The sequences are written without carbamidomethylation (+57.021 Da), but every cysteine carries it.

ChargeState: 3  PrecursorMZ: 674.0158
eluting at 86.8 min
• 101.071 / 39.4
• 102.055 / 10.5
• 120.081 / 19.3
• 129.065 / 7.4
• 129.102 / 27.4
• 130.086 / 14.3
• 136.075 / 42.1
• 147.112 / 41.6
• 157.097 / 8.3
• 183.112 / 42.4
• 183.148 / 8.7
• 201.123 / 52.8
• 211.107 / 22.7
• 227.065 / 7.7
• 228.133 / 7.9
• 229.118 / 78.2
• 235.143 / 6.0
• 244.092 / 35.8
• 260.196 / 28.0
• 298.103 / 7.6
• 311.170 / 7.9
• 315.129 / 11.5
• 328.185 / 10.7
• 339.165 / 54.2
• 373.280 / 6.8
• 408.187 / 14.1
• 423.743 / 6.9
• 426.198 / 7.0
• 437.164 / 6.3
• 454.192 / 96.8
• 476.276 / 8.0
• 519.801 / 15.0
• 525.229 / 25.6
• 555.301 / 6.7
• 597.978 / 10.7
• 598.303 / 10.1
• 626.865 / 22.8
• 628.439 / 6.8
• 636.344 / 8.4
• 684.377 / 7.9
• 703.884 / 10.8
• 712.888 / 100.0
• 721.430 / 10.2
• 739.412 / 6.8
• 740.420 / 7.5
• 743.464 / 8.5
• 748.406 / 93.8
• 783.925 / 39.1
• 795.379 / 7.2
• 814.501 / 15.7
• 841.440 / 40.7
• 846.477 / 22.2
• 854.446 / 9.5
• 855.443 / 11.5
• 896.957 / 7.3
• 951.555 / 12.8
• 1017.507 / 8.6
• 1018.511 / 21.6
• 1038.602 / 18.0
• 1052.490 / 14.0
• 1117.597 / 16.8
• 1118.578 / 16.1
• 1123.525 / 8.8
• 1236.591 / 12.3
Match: (-17.03)-QVQDAAGDTLSHADALALIK (confident)
Modifications: cyclisation to pyroglutamate on the N-terminus
Monoisotopic mass: 2019.0273 Da
Source protein: Uncharacterized protein (AXG93_399s1250, A0A176WL04)
Location: 2124-2143
Taxon: Marchantia polymorpha
Order not shown by the fragments: Q1-V2, T9-L10, A15-A17
Interpreted peaks: 147.112 -> y1, 260.196 -> y2, 373.280 -> y3, 628.439 -> y6, 743.464 -> y7, 814.501 -> y8, 951.555 -> y9, 519.801 -> y10++, 626.865 -> y12++, 684.377 -> y13++, 712.888 -> y14++, 748.406 -> y15++, 783.925 -> y16++, 841.440 -> y17++, 211.107 -> b2, 339.165 -> b3, 454.192 -> b4, 525.229 -> b5, 129.102 -> y1-H2O, 130.086 -> y1-NH3, 703.884 -> y14-H2O++, 896.957 -> y18-NH3++, 437.164 -> b4-NH3, 183.112 -> a2, 311.170 -> a3, 426.198 -> a4, 129.065 -> internal AG, 201.123 -> internal LS, 228.133 -> internal VQ, 244.092 -> internal QD, 315.129 -> internal QDA, 101.071 -> imm(Q)

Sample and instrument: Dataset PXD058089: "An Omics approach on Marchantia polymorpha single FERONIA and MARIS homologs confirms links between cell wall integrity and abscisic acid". Sample: Marchantia polymorpha. Digested with trypsin. Mass spectrometer: Q Exactive Plus. Fragmentation method: HCD.